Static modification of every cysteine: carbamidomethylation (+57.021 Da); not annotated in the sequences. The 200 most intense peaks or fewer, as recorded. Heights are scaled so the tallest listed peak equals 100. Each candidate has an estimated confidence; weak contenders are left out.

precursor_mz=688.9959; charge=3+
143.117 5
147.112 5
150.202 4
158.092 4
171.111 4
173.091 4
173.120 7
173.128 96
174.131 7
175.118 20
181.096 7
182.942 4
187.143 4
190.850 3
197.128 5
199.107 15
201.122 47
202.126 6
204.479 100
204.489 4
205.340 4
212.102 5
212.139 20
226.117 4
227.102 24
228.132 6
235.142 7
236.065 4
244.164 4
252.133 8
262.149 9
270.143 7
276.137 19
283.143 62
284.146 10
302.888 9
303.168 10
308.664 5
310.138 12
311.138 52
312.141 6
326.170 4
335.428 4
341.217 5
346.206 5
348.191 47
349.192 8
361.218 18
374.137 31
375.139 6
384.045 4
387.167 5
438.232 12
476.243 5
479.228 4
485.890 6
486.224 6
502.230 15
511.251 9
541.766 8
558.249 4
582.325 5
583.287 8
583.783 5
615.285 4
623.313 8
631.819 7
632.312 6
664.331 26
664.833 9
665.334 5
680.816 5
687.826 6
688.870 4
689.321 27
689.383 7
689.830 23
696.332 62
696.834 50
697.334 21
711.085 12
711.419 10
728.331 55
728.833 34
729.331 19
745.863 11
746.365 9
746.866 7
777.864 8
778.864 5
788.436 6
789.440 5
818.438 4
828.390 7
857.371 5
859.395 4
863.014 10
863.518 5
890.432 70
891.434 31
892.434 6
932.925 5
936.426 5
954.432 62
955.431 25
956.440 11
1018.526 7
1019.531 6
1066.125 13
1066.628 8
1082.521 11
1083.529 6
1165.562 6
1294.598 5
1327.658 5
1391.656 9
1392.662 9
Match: SIFYVPEM(+15.99)KPSM(+15.99)FDVSR
Reliability: very strong
Next best: none
Mods: oxidation on M8 and oxidation on M12
Theoretical neutral mass: 2063.9696 Da
Precursor mass error: -1.8 ppm
Explained intensity: 56%
Backbone bonds with an ion: 13 of 16
Organism: Mus musculus
Observed mass: 2063.966 Da
Order not shown by the fragments: S1-I2, P6-E7, S11-M12
Interpreted peaks: 175.118 = y1; 262.149 = y2; 361.218 = y3; 476.243 = y4; 623.313 = y5; 857.371 = y7; 954.432 = y8; 1082.521 = y9; 541.766 = y9²⁺; 615.285 = y10²⁺; 728.331 = y12²⁺; 777.864 = y13²⁺; 859.395 = y14²⁺; 932.925 = y15²⁺; 201.122 = b2; 348.191 = b3; 511.251 = b4; 158.092 = y1-NH3; 890.432 = y8-CH4SO; 936.426 = y8-H2O; 1018.526 = y9-CH4SO; 1165.562 = y10-CH4SO; 583.287 = y10-CH4SO²⁺; 1294.598 = y11-CH4SO; 1391.656 = y12-CH4SO; 696.332 = y12-CH4SO²⁺; 745.863 = y13-CH4SO²⁺; 173.128 = a2; 326.170 = int. VPE; 374.137 = int. PEM(+15.99); 502.230 = int. PEM(+15.99)K; 174.131 = a2 M+1; 202.126 = b2 M+1; 349.192 = b3 M+1; 375.139 = int. PEM(+15.99) M+1; 696.834 = y12-CH4SO²⁺ M+1; 697.334 = y12-CH4SO²⁺ M+2; 728.833 = y12²⁺ M+1; 729.331 = y12²⁺ M+2; 746.365 = y13-CH4SO²⁺ M+1; 746.866 = y13-CH4SO²⁺ M+2; 891.434 = y8-CH4SO M+1; 892.434 = y8-CH4SO M+2; 955.431 = y8 M+1; 956.440 = y8 M+2; 1019.531 = y9-CH4SO M+1; 1083.529 = y9 M+1; 1392.662 = y12-CH4SO M+1

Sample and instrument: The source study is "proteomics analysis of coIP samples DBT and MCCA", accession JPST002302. organism=Mus musculus. Peptides were generated by digestion with trypsin. Instrument used: Q Exactive. Fragmentation used: HCD.